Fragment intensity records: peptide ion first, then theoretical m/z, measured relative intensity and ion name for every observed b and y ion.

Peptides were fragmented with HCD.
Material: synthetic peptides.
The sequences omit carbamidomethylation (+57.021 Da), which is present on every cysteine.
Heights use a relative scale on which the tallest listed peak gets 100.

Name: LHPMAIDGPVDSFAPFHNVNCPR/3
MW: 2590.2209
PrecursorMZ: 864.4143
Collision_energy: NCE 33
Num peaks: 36
175.119 17 y1
251.150 100 b2
272.172 8 y2
273.626 2 y4^2
418.210 3 b8^2
432.202 3 y3
448.711 11 y7^2
522.246 3 y8^2
546.245 10 y4
550.281 4 b5
570.772 12 y9^2
606.291 3 y10^2
617.300 3 b12^2
645.314 12 y5
663.365 3 b6
723.341 8 y12^2
759.357 25 y6
780.854 5 y13^2
835.413 4 b8
878.915 6 y15^2
896.416 24 y7
907.426 22 y16^2
964.939 10 y17^2
1021.481 5 y18^2
1031.534 3 b10
1043.484 6 y8
1122.520 5 y20^2
1140.537 84 y9
1171.046 15 y21^2
1211.574 22 y10
1358.642 9 y11
1445.674 20 y12
1560.701 9 y13
1756.822 6 y15
1813.844 7 y16
1928.871 5 y17

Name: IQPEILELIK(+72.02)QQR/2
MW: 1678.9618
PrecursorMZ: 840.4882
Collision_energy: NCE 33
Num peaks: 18
175.119 10 y1
242.150 21 b2
303.178 6 y2
431.236 12 y3
468.245 2 b4
550.327 1 y8^2
581.329 2 b5
631.352 27 y4
719.917 7 y11^2
744.436 26 y5
823.456 1 b7
857.520 30 y6
936.540 1 b8
986.563 45 y7
1099.647 51 y8
1212.731 26 y9
1341.774 9 y10
1438.826 100 y11

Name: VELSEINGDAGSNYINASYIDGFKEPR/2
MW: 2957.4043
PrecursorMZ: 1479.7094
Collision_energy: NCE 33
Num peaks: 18
175.119 19 y1
229.118 49 b2
272.172 94 y2
342.202 23 b3
401.214 13 y3
429.234 10 b4
529.309 15 y4
558.277 13 b5
733.399 100 y6
842.425 7 b8
848.426 28 y7
961.510 16 y8
1001.487 9 y18^2
1124.573 14 y9
1211.605 18 y10
1282.643 13 y11
1396.686 24 y12
1509.770 8 y13

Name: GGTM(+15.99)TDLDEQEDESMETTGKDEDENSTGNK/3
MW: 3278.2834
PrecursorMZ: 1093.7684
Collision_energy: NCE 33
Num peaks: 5
216.098 83 b3
318.177 70 y3
749.342 70 y7
1108.439 100 y10
1108.443 100 y20^2

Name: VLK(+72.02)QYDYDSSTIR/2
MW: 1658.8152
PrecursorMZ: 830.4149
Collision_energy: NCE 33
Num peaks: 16
175.119 16 y1
213.160 10 b2
288.203 3 y2
389.251 3 y3
413.276 32 b3
476.283 5 y4
541.334 4 b4
563.315 36 y5
678.342 15 y6
704.398 2 b5
724.339 4 y11^2
841.405 38 y7
956.432 47 y8
1119.495 100 y9
1247.554 70 y10
1447.670 29 y11

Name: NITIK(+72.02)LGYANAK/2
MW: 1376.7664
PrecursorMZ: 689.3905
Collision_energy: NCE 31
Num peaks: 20
147.113 24 y1
218.150 17 y2
228.134 100 b2
312.161 55 y6^2
329.182 13 b3
332.193 25 y3
403.230 35 y4
406.747 4 b7^2
468.761 11 y8^2
525.303 6 y9^2
566.293 22 y5
575.827 1 y10^2
623.315 95 y6
632.369 1 y11^2
642.382 5 b5
736.399 70 y7
755.466 2 b6
936.515 47 y8
1049.599 14 y9
1150.647 5 y10

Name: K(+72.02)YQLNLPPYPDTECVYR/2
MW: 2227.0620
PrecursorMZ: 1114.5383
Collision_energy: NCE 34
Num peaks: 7
175.119 100 y1
364.187 54 b2
492.245 70 b3
605.329 21 b4
719.372 28 b5
832.456 26 b6
1202.515 17 y9

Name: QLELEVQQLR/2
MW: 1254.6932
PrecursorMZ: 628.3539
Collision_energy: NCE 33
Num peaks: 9
175.119 29 y1
242.150 19 b2
288.203 10 y2
371.193 22 b3
416.262 6 y3
544.320 16 y4
643.389 17 y5
772.431 22 y6
1014.558 100 y8

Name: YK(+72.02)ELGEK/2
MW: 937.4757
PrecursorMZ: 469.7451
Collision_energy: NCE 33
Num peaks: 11
147.113 42 y1
276.155 9 y2
333.177 52 y3
364.187 35 b2
388.213 8 y6^2
446.261 47 y4
493.229 24 b3
575.304 93 y5
606.313 1 b4
663.335 2 b5
775.420 100 y6

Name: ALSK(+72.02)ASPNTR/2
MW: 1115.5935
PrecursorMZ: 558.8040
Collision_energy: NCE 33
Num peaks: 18
175.119 10 y1
185.128 18 b2
272.160 6 b3
276.167 1 y2
287.651 1 y5^2
323.169 1 y6^2
390.210 2 y3
423.227 6 y7^2
466.743 8 y8^2
472.277 2 b4
487.262 29 y4
523.285 1 y9^2
543.314 1 b5
574.294 56 y5
645.331 100 y6
845.448 21 y7
932.480 61 y8
1045.564 1 y9

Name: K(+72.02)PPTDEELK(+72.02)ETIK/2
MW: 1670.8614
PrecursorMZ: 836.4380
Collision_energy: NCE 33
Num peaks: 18
147.113 10 y1
260.197 6 y2
298.176 18 b2
361.245 8 y3
395.229 5 b3
490.287 7 y4
611.304 2 b5
687.854 18 y11^2
690.403 9 y5
736.380 100 y12^2
803.487 4 y6
932.530 5 y7
982.473 4 b8
1061.573 6 y8
1176.599 10 y9
1277.647 12 y10
1374.700 62 y11
1471.753 6 y12

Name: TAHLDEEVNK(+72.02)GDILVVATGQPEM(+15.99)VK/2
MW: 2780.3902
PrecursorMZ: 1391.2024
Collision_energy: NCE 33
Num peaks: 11
310.151 75 b3
619.312 100 y5
796.347 59 b7
804.392 41 y7
804.399 41 b14^2
895.416 49 b8
976.477 36 y9
1075.545 59 y10
1209.575 60 b10
1494.707 54 b13
1706.859 46 b15

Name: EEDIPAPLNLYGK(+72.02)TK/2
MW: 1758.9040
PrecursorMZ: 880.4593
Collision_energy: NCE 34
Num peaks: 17
147.113 17 y1
248.160 7 y2
259.092 15 b2
374.119 50 b3
448.277 7 y3
505.298 32 y4
553.316 19 y9^2
637.361 5 y11^2
655.293 4 b6
668.361 29 y5
781.445 17 y6
865.430 7 b8
895.488 45 y7
1008.572 8 y8
1105.625 83 y9
1176.662 13 y10
1273.715 100 y11

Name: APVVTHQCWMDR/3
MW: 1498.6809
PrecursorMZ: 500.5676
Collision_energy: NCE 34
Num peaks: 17
169.097 30 b2
175.119 100 y1
268.166 7 b3
290.146 11 y2
421.186 24 y3
448.181 6 y6^2
516.711 76 y7^2
567.234 49 y8^2
607.266 33 y4
616.769 45 y9^2
666.303 39 y10^2
714.829 6 y11^2
767.296 57 y5
895.355 78 y6
1032.414 34 y7
1133.462 34 y8
1232.530 10 y9